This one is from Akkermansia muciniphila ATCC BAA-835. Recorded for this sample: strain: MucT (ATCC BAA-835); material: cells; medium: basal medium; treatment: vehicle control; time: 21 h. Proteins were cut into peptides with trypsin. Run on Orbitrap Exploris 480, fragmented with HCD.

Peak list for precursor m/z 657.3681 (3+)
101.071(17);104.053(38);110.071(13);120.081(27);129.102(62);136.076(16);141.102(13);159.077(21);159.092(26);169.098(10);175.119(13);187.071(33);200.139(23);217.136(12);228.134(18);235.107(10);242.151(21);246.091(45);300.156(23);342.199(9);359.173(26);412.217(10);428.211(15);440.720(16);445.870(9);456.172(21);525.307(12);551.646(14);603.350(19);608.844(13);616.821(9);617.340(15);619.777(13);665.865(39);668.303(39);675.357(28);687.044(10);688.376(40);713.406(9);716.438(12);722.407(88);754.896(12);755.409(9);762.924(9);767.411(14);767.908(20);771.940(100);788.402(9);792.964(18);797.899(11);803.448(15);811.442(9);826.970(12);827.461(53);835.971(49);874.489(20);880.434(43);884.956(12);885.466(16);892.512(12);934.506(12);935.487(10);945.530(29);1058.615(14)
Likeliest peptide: DALQVLNSALAAKGWERK, 0.99
Modifications: none
Elemental formula: C87H144N26O26
Theoretical neutral mass: 1969.0745 Da
Share of listed intensity explained: 52%
Source protein: Acetolactate synthase (Amuc_1650, B2UM25)
Position in protein: 336-353
Precursor neutral mass: 1969.082 Da
Residues the ladder does not order: D1-A2, S8-A9, G14-K18
Ion assignments:
y14++	771.940
y13++	722.407
y1-H2O	129.102
y15-NH3++	827.461
y15++	835.971
y12++	665.865
b2	187.071
y8	945.530
y5	675.357
W immonium	159.092
b3	300.156
internal AK	200.139
internal LQ	242.151
a2	159.077
y7	874.489
internal QV	228.134
Q immonium	101.071
b4	428.211
y6	803.448
y9	1058.615
y11++	608.844
y16++	892.512
y15-H2O++	826.970
y13-H2O++	713.406